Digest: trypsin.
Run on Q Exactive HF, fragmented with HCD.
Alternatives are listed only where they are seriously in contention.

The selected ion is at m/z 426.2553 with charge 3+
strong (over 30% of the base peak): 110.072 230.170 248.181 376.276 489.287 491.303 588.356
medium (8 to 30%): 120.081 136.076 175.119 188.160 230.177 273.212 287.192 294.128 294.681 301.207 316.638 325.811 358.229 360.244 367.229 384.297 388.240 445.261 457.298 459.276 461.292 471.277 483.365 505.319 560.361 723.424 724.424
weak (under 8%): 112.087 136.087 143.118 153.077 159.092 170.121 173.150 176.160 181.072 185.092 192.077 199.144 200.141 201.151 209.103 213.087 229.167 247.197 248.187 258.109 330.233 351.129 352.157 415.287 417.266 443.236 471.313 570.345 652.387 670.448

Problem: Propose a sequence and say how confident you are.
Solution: (+229.16)-GTTVTPDK(+229.16) - confident, 99%

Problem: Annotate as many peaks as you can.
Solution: 376.276 y1; 491.303 y2; 294.681 y3++; 445.261 y6++; 287.192 b1; 388.240 b2; 489.287 b3; 588.356 b4; 471.277 b3-H2O; 570.345 b4-H2O; 360.244 a2; 461.292 a3; 560.361 a4; 230.170 intact tag

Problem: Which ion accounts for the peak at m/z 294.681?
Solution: Ion: y3++. m/z: 294.681. Corresponds to the last 3 residues (PDK), charge 2+.

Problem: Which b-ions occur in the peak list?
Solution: b1, b2, b3 and b4.

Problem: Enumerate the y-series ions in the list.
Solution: y1, y2, y3 and y6.

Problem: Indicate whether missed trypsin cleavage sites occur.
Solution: No site was missed.